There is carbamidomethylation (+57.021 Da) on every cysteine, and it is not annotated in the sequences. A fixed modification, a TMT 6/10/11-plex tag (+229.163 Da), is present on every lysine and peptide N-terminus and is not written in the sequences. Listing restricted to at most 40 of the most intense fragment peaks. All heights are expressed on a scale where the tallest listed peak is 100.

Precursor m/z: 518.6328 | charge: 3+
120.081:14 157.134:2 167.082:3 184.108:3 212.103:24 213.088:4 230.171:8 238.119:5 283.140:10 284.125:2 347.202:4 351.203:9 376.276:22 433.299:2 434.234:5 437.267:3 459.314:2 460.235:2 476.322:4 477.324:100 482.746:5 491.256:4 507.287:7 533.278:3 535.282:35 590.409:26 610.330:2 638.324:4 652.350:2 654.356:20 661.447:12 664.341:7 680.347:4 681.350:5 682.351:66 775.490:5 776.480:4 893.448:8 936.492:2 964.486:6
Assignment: NSPTYTALTK (confidence 0.90)
Modified residues: only the fixed ones
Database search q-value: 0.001
Protein match: S-adenosyl-L-methionine-dependent tRNA 4-demethylwyosine synthase (CTHT_0034610, G0S6E3)
Position in protein: 612-621
Protein's organism: Chaetomium thermophilum
Stretches of unproven order: N1-T6
Labelled peaks:
  230.171 tag ion
  376.276 y1
  459.314 y2-H2O
  477.324 y2
  590.409 y3
  661.447 y4
  964.486 b7

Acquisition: This one is from Thermochaetoides thermophila. Conditions of this sample: strain: CGMCC 3.17990; material: mycelium; medium: CCM medium; time: 3 days growth; temperature: 30, 50 and 55 °C mixed in one TMT set; fraction: 3. Protease used: trypsin. Spectra were recorded on Q Exactive Plus using HCD fragmentation.